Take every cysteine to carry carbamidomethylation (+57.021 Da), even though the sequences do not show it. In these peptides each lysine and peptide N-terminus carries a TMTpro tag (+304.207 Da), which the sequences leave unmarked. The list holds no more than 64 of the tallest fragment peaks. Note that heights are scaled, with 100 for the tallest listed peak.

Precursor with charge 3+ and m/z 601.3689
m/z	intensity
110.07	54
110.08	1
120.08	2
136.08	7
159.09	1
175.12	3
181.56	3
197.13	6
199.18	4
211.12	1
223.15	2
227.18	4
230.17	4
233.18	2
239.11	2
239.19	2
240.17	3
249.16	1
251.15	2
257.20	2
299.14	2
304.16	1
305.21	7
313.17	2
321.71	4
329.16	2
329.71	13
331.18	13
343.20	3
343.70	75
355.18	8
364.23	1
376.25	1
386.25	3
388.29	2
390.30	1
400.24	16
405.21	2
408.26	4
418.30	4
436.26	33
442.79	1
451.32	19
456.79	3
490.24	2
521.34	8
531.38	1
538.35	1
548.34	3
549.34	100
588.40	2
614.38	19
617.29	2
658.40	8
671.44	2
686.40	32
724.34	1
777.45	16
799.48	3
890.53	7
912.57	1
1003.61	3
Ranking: {"MIHILLYYK": "very strong, 99%"}
Modifications: only the fixed ones; Formula: C75[13C]14H142N14[15N]4O18S; Mass error: +1.5 ppm; Bond coverage: 8 of 8; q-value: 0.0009; Source protein: 26S proteasome non-ATPase regulatory subunit 10 (PSMD10, O75832); Location: 154-162; Order not shown by the fragments: none
Annotation: 549.34 is b2 | 343.70 is b3++ | 110.07 is H immonium | 436.26 is b1 | 686.40 is b3 | 614.38 is y2 | 451.32 is y1 | 400.24 is b4++ | 777.45 is y3 | 658.40 is a3 | 521.34 is a2 | 890.53 is y4 | 305.21 is cleaved tag | 136.08 is Y immonium | 227.18 is IL internal | 408.26 is a1 | 199.18 is IL-CO internal | 456.79 is b5++ | 1003.61 is y5 | 799.48 is b4 | 223.15 is IH-CO internal | 251.15 is IH internal | 912.57 is b5 | 364.23 is IHI internal

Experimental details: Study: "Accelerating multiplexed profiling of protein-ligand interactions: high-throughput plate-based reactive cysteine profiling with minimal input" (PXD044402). The sample was sourced from Homo sapiens. Experimental condition: strain: HEK293T; material: cell lysate; extract: DBIA-labelled cysteine peptides, streptavidin enrichment. Protein digestion was performed with trypsin. Instrument: Orbitrap Eclipse; fragmentation: HCD.